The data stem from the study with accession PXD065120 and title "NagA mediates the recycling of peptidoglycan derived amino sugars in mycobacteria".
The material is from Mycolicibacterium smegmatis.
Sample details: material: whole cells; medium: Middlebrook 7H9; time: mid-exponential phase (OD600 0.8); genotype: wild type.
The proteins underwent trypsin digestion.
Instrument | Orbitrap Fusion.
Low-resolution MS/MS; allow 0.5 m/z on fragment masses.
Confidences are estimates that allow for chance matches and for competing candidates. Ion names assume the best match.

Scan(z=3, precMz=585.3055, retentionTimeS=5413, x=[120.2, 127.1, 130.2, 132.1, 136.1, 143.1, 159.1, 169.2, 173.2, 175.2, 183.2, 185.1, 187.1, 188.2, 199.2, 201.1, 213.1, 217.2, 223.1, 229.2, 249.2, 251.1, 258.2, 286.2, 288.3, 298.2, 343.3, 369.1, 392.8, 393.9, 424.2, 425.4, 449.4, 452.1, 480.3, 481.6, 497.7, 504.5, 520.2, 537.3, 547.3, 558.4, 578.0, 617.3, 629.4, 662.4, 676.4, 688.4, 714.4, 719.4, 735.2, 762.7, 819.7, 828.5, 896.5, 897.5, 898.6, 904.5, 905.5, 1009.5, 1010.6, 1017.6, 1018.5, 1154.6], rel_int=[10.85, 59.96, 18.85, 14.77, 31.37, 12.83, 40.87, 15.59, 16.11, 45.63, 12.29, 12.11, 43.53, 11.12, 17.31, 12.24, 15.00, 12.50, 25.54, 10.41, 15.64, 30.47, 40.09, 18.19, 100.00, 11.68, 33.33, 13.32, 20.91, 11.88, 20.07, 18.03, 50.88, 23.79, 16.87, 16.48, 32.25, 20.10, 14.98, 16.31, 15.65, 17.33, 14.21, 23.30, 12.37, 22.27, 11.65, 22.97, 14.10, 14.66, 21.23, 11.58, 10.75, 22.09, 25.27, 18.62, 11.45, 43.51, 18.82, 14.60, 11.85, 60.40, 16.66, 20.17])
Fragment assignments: 288.3 -> y2, 1017.6 -> y9, 175.2 -> y1, 904.5 -> y8, 159.1 -> imm W, 258.2 -> a2, 343.3 -> b3, 617.3 -> y5, 688.4 -> y6, 735.2 -> y13^2, 1154.6 -> y10, 905.5 -> y8 iso1, 286.2 -> b2, 1018.5 -> y9 iso1, 719.4 -> b6-18, 578.0 -> y10^2, 676.4 -> b12^2
Best match: VWGAWHLSEALTDLR (prob. 0.99)
Chemical formula: C81H120N22O22 | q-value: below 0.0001 | From protein: Polyketide synthase (pks, Q3L885) | Taxon: Mycolicibacterium smegmatis | Order not fixed by the main ion series: V1-W2, A4-W5, S8-E9, L11-T12